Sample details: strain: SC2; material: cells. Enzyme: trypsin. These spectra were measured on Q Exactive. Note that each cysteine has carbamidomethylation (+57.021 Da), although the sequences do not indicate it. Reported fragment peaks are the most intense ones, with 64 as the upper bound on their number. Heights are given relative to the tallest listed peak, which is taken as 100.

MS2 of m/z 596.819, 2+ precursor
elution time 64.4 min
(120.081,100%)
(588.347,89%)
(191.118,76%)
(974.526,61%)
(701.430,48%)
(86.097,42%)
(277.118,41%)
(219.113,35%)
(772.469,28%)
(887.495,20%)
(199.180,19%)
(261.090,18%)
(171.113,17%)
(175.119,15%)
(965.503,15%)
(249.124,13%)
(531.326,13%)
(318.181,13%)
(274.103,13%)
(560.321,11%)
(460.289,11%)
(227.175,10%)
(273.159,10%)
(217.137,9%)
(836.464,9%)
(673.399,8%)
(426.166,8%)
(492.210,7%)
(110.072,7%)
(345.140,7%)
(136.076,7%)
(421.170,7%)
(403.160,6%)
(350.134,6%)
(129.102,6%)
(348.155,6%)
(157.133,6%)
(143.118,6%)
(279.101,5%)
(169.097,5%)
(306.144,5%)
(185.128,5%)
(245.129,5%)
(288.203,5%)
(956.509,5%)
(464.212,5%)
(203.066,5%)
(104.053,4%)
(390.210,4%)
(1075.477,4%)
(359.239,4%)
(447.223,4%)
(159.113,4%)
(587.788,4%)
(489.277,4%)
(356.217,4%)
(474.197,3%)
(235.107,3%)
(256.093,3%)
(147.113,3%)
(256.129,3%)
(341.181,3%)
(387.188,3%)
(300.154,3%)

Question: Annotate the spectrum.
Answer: 86.097 -> imm(L/I); 120.081 -> imm(F); 143.118 -> int. LG-CO; 157.133 -> int. AL-CO; 171.113 -> int. LG; 175.119 -> y1+; 185.128 -> int. AL; 191.118 -> a2+; 203.066 -> int. SD; 219.113 -> b2+; 235.107 -> int. FS; 256.093 -> int. SDA-H2O; 274.103 -> int. SDA; 288.203 -> y2+; 300.154 -> int. DAL; 306.144 -> b3+; 350.134 -> int. FSD; 359.239 -> y3+; 387.188 -> int. SDAL; 403.160 -> b4-H2O+; 421.170 -> b4+; 460.289 -> y4+; 464.212 -> a5+; 474.197 -> b5-H2O+; 492.210 -> b5+; 531.326 -> y5+; 588.347 -> y6+; 701.430 -> y7+; 772.469 -> y8+; 887.495 -> y9+; 956.509 -> y10-H2O+; 974.526 -> y10+

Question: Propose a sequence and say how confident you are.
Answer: AFSDALGATALR 99%
Likely also present: ILEYLAVQSR (2+, m/z 596.34): 227.175 -> b2+; 356.217 -> b3+; 390.210 -> y3+; 489.277 -> y4+; 673.399 -> y6+; 836.464 -> y7+; 965.503 -> y8+